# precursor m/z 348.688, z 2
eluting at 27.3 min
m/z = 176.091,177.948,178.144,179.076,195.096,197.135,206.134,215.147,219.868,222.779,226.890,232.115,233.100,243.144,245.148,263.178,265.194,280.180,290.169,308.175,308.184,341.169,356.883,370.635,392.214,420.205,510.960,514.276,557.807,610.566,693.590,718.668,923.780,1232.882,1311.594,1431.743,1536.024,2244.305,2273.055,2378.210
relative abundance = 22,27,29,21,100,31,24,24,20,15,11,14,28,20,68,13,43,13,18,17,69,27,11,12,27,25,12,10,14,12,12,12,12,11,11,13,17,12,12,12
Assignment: no confident match

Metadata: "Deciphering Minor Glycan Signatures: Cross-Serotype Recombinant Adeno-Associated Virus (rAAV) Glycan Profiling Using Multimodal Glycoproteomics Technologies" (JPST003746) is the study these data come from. The study profiles minor glycan signatures in recombinant adeno-associated virus preparations across serotypes using lectin microarrays and LC-MS/MS glycoproteomics. Runs compare Urtica dioica lectin (UDA) single-step protein-level enrichment with UDA protein/glycopeptide dual enrichment around Asp-N digestion, on vectors of different serotypes including empty capsids. Recorded for this sample: organism: adeno-associated virus (recombinant vector); strain: AAV serotype 9; material: purified recombinant AAV vector preparation. Digested with Asp-N. Spectra from timsTOF fleX MALDI-2.